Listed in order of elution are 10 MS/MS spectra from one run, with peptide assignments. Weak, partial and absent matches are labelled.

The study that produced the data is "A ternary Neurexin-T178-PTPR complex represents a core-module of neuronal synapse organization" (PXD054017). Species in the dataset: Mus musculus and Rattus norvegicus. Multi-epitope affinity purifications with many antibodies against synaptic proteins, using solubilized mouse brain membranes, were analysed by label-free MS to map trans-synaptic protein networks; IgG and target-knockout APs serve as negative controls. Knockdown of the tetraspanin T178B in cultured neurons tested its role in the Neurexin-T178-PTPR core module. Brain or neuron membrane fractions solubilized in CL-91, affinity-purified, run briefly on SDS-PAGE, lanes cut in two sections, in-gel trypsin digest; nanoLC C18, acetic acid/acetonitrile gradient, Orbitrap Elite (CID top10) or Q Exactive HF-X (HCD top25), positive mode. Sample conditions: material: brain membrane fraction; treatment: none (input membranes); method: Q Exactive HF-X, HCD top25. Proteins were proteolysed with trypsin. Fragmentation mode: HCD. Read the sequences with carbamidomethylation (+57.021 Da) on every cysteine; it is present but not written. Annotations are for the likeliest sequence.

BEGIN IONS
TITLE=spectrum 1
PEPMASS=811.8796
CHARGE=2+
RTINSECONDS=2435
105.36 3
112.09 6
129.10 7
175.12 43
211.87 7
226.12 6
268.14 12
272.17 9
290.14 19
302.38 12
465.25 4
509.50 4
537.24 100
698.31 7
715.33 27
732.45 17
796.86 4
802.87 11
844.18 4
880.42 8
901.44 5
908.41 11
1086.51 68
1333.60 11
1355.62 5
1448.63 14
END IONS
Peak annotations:
mz,ion
112.09,imm R-NH3
175.12,y(1)
226.12,internal PQ
268.14,b(2)
290.14,y(2)
537.24,b(5)
698.31,y(6)-NH3
715.33,y(6)
802.87,parent-H2O^2
880.42,a(9)
901.44,y(8)
908.41,b(9)
1086.51,y(10)
1333.60,b(13)
1355.62,y(13)
1448.63,b(14)
Shortlist:
1. (-17.03)-QRGPDGQSVPQAEDR (90%)

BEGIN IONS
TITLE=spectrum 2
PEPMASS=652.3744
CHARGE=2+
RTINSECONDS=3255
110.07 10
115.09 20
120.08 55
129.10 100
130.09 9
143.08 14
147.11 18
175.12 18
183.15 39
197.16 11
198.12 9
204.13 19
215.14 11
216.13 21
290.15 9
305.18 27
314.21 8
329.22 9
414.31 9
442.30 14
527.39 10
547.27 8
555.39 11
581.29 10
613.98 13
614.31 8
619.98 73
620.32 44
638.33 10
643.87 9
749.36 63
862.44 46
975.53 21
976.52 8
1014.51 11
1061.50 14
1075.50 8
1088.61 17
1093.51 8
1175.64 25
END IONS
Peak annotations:
mz,ion
129.10,y(1)-H2O
130.09,y(1)-NH3
147.11,y(1)
198.12,b(2)-H2O
204.13,y(2)
216.13,b(2)
305.18,y(3)
314.21,internal SLL
414.31,a(4)
442.30,b(4)
527.39,a(5)
555.39,b(5)
749.36,y(7)
862.44,y(8)
975.53,y(9)
976.52,y(9) isotope
1088.61,y(10)
1175.64,y(11)
Shortlist:
1. KSLLIGCQVTGK (99%)

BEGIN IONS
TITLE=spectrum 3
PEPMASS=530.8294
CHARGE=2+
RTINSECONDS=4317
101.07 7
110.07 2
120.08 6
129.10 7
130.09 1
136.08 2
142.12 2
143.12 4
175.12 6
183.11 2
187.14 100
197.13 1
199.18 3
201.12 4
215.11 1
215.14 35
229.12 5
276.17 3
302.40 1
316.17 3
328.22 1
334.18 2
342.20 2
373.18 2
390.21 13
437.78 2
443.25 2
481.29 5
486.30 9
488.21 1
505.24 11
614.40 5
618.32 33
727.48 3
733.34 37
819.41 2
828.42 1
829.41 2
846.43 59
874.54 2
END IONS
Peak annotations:
mz,ion
120.08,imm F
175.12,y(1)
276.17,y(2)
316.17,b(3)-H2O
334.18,b(3)
437.78,y(7)^2
481.29,y(8)^2
486.30,y(4)
614.40,y(5)
727.48,y(6)
874.54,y(7)
Shortlist:
1. VSFLKPLTR (90%)

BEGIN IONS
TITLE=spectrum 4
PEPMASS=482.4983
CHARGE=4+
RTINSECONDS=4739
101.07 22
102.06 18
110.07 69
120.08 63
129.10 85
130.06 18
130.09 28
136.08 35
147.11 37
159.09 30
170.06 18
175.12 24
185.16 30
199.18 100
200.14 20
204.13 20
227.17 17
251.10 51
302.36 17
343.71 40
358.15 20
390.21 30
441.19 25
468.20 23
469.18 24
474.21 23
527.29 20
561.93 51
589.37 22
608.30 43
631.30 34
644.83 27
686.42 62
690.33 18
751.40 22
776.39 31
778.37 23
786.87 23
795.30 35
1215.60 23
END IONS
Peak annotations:
mz,ion
101.07,imm Q
102.06,imm E
110.07,imm H
129.10,y(1)-H2O
130.09,y(1)-NH3
136.08,imm Y
147.11,y(1)
159.09,imm W
199.18,a(2)
204.13,y(2)
227.17,b(2)
358.15,internal GYH
390.21,y(3)
608.30,y(10)^2
776.39,y(6)
778.37,y(13)-NH3^2
786.87,y(13)^2
1215.60,y(10)
Shortlist:
1. LLQGYHPNDIEKEWGK (90%)

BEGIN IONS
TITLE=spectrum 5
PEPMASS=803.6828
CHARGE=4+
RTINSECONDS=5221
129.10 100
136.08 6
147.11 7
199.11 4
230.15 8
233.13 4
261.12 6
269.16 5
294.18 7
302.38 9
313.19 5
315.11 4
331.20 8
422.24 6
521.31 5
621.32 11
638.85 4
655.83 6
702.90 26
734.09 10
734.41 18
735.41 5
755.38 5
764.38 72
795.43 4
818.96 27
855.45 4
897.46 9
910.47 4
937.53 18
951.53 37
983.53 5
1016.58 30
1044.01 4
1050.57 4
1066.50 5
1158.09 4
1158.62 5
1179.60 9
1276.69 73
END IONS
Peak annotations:
mz,ion
129.10,y(1)-H2O
136.08,imm Y
147.11,y(1)
294.18,internal PPV
621.32,y(7)
655.83,y(13)^2
734.41,y(8)
735.41,y(8) isotope
818.96,b(16)^2
897.46,y(9)
951.53,b(19)^2
1050.57,b(21)^2
1158.09,b(23)^2
Shortlist:
1. RPPLCPAAGPPVRPGLPPAPTSQYLSSTAAGK (60%)
2. another sequence or form (40%)

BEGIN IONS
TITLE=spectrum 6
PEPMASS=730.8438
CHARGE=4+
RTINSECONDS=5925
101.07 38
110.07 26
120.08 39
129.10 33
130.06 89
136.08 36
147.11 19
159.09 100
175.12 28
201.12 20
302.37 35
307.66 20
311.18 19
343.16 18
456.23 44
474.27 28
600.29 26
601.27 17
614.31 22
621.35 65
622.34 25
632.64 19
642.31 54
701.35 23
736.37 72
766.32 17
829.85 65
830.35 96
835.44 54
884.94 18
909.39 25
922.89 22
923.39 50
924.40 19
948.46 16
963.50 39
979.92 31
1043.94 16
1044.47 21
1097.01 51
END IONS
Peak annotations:
mz,ion
101.07,imm Q
110.07,imm H
120.08,imm F
129.10,y(1)-H2O
147.11,y(1)
159.09,imm W
311.18,y(5)^2
343.16,internal QVD
456.23,b(6)
474.27,y(4)
614.31,a(7)
621.35,y(5)
622.34,y(5) isotope
642.31,b(7)
736.37,y(6)
829.85,b(16)^2
830.35,b(16)^2 isotope
835.44,y(7)
922.89,b(17)^2
963.50,y(8)
Shortlist:
1. RGGAGGWSPSDSDHYQWLQVDFGNRK (90%)

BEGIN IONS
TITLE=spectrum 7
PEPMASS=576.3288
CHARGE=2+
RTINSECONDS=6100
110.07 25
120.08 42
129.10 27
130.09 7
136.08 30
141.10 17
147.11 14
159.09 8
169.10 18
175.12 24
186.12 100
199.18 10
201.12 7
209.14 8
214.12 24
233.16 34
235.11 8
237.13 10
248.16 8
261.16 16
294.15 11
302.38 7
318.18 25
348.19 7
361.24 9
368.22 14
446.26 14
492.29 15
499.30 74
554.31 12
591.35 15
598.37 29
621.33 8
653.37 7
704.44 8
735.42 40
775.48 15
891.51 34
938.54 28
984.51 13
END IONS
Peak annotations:
mz,ion
129.10,y(1)-H2O
130.09,y(1)-NH3
136.08,imm Y
147.11,y(1)
186.12,a(2)
214.12,b(2)
248.16,y(2)
348.19,internal YAI
361.24,y(3)
492.29,y(4)
591.35,y(5)
704.44,y(6)
775.48,y(7)
938.54,y(8)
Shortlist:
1. NVYAIVMLTK (99%)

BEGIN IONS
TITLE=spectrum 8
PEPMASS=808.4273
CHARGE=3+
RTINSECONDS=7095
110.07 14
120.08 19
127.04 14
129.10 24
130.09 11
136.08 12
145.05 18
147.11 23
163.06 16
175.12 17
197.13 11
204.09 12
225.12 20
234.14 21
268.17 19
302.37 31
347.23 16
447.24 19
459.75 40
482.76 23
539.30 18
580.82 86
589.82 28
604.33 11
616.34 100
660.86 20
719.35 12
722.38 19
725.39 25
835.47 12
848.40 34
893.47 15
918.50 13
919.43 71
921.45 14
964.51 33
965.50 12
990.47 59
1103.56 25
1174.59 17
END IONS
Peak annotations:
mz,ion
129.10,y(1)-H2O
130.09,y(1)-NH3
147.11,y(1)
225.12,b(2)-H2O
234.14,y(2)
347.23,y(3)
447.24,b(8)^2
482.76,b(9)^2
539.30,b(10)^2
580.82,b(11)-H2O^2
589.82,b(11)^2
604.33,y(5)
616.34,b(12)-H2O^2
660.86,b(13)^2
719.35,y(6)
725.39,b(6)
848.40,y(7)
893.47,b(8)
919.43,y(8)
964.51,b(9)
965.50,b(9) isotope
990.47,y(9)
1103.56,y(10)
1174.59,y(11)
Shortlist:
1. (+42.01)-SLPEKQPAALTAALAAEDEQLSK (99%)

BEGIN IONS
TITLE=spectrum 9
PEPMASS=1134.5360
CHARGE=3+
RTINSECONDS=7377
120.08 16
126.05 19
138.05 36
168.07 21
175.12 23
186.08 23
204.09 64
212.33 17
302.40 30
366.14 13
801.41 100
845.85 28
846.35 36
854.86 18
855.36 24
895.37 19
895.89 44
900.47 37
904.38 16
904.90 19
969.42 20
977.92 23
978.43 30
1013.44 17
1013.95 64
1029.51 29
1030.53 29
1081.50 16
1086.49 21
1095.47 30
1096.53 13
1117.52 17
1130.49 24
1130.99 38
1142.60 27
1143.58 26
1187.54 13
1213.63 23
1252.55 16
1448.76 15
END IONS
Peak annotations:
mz,ion
120.08,imm F
204.09,b(4)-H2O^2
801.41,y(9)
845.85,b(17)-H2O^2
846.35,b(17)-NH3^2
854.86,b(17)^2
855.36,b(17)^2 isotope
895.37,b(18)-H2O^2
895.89,b(18)-NH3^2
900.47,y(10)
904.38,b(18)^2
969.42,b(19)-NH3^2
977.92,b(19)^2
978.43,b(19)^2 isotope
1013.44,b(20)^2
1029.51,y(11)
1030.53,y(11) isotope
1130.49,b(22)^2
1130.99,b(22)^2 isotope
1142.60,y(12)
1213.63,y(13)
Shortlist:
1. DATHHGPTMWAGTNSGSVFAYALEVPAATAGGEK (90%)

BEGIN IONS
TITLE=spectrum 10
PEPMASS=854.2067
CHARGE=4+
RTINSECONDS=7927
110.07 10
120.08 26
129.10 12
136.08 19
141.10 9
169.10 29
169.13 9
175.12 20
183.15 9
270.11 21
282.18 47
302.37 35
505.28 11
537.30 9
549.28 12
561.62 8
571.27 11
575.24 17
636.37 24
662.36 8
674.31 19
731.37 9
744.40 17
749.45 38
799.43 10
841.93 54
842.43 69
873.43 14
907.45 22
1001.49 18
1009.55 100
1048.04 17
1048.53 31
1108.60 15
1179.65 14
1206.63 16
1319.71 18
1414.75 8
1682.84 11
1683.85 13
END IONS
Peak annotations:
mz,ion
110.07,imm H
120.08,imm F
141.10,internal AP-CO
169.10,internal AP
175.12,y(1)
270.11,internal PGD
282.18,internal LPA
505.28,y(8)^2
537.30,internal PDKPV
549.28,y(4)
561.62,y(15)^3
571.27,b(6)
575.24,internal PGDSFA
636.37,internal PDKPVV
662.36,y(5)
744.40,b(15)^2
799.43,y(6)
841.93,y(15)^2
842.43,y(15)^2 isotope
907.45,y(16)^2
1009.55,y(8)
1048.04,y(19)^2
1048.53,y(19)^2 isotope
1108.60,y(9)
1179.65,y(10)
1206.63,b(12)
1319.71,b(13)
1682.84,y(15)
1683.85,y(15) isotope
Shortlist:
1. LDSPSAPDKPVVLPAIMPGDSFAVPLHLTSWR (90%)